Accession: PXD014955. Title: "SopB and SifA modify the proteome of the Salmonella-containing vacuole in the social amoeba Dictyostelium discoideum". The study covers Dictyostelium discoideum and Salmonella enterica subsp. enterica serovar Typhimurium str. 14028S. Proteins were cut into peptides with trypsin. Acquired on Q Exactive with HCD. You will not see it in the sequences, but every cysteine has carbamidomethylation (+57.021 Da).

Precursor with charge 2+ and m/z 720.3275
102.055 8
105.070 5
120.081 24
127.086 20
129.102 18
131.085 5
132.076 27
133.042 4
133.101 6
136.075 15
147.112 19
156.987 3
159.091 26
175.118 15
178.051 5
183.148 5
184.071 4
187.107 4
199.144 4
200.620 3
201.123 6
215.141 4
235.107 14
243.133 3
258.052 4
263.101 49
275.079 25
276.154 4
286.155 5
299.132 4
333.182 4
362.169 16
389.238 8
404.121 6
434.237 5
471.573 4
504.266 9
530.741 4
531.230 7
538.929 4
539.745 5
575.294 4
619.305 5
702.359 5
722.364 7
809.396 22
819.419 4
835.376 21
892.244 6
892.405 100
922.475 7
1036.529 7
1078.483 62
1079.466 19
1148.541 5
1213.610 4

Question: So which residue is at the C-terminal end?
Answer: The residue is lysine (K).

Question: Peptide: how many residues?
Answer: Number of residues: 12.

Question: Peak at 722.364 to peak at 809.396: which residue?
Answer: The gap equals 87.032 and corresponds to serine (S), which has a residue mass of 87.032.

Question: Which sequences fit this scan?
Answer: NCENLSFADIEK
P(correct): 99%

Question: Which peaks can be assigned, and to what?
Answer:
y1	147.112
y2	276.154
y3	389.238
y4	504.266
y5	575.294
y6	722.364
y7	809.396
y8	922.475
y9	1036.529
b2	275.079
b3	404.121
y1-H2O	129.102
y10-NH3	1148.541
b2-NH3	258.052
imm E	102.055
imm F	120.081
imm C(cam)	133.042